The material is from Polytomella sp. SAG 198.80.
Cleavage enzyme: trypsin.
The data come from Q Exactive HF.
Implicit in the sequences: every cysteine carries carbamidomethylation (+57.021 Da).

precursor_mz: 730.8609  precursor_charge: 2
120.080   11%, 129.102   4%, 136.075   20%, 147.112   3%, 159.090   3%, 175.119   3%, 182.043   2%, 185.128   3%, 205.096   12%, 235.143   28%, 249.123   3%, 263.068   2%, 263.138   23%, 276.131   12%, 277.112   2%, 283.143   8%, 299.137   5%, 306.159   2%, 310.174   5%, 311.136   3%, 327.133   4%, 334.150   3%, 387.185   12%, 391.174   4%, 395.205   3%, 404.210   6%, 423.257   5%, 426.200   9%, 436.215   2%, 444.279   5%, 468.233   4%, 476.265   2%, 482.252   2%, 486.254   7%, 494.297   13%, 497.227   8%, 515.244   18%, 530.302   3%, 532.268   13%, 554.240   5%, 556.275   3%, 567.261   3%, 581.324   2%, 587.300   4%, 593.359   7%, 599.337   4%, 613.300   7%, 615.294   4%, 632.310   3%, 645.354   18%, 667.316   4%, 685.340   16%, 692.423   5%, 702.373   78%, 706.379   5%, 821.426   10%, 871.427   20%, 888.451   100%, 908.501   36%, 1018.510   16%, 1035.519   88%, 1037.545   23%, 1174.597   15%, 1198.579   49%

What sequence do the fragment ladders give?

Precursor neutral mass is 1459.707 Da (m/z 730.8609, charge state 2+).

y ions: C-terminus first, starting mass water plus a proton (19.018):
y1 147.112: +128.094 = K
y3 404.210: +257.098 = maybe A + W, or C(+57.02) + P, or E + Q; order not shown
y4 532.268: +128.058 = Q
y5 645.354: +113.086 = L/I
y6 702.373: +57.019 = G
y7 888.451: +186.078 = W
y8 1035.519: +147.068 = F
y9 1198.579: +163.060 = Y
What is left from the last y ion to MH+: 262.14 = maybe V + Y; order not shown

b series, read from the N-terminus, beginning at a proton (1.007):
b2 263.138: +262.131 = maybe V + Y; order not shown
b3 426.200: +163.062 = Y

These steps get as far as [262.131]YFWGLQ[257.098]K, leaving the gaps open. L stands for leucine or isoleucine, which have the same mass.

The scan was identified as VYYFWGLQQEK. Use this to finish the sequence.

The gap of 262.131 is VY, calculated 262.132.
The gap of 257.098 is QE, calculated 257.101.
The whole peptide comes to 1459.714 Da, against 1459.707 measured.

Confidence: 0.99
Assignments:
| m/z | ion |
|---|---|
| 888.451 | y7 |
| 1035.519 | y8 |
| 702.373 | y6 |
| 1198.579 | y9 |
| 235.143 | a2 |
| 263.138 | b2 |
| 136.075 | Imm-Y |
| 871.427 | y7-17 |
| 645.354 | y5 |
| 515.244 | y4-17 |
| 532.268 | y4 |
| 387.185 | y3-17 |
| 120.080 | Imm-F |
| 426.200 | b3 |
| 283.143 | int YF-28 |
| 404.210 | y3 |
| 554.240 | int YFWG |
| 299.137 | int YY-28 |
| 327.133 | int YY |
| 129.102 | y1-18 |
| 391.174 | int FWG |
| 159.090 | Imm-W |
| 147.112 | y1 |
| 311.136 | int YF |
| 436.215 | y7-17^2 |